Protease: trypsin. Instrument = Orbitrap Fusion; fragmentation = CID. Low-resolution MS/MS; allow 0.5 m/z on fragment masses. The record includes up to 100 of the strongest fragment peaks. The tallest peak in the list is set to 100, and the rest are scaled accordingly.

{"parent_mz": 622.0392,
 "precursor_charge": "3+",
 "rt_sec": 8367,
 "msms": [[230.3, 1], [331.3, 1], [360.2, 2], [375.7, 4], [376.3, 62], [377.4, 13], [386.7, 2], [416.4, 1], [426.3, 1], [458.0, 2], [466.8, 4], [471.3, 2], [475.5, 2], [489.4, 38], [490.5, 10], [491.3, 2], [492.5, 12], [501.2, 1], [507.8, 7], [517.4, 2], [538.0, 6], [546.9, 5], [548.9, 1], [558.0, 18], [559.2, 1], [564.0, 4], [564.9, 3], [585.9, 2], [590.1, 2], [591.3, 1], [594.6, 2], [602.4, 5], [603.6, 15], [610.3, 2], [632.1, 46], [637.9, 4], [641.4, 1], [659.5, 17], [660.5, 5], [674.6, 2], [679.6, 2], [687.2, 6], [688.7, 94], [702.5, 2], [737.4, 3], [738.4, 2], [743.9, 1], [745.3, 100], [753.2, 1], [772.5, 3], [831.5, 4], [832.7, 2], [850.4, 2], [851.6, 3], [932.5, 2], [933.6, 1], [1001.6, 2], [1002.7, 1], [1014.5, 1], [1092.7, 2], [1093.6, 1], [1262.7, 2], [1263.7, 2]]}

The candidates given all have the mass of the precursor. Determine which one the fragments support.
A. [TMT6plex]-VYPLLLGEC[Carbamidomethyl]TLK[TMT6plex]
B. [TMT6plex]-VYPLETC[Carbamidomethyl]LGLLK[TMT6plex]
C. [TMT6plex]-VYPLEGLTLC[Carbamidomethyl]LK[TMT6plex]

Choice B ([TMT6plex]-VYPLETC[Carbamidomethyl]LGLLK[TMT6plex]). Matched fragment ions of the b and y series: 7 for A, 15 for B and 8 for C.

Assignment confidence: 0.99
Identified fragments: 376.3 (y1), 377.4 (y1 13C), 489.4 (y2), 490.5 (y2 13C), 492.5 (b2), 538.0 (b7-H2O²⁺), 546.9 (b7²⁺), 602.4 (y3), 603.6 (b8²⁺), 632.1 (b9²⁺), 659.5 (y4), 660.5 (y4 13C), 679.6 (b10-H2O²⁺), 687.2 (y10²⁺), 688.7 (b10²⁺), 702.5 (b4), 745.3 (b11²⁺), 772.5 (y5), 831.5 (b5), 832.7 (b5 13C), 1262.7 (b9)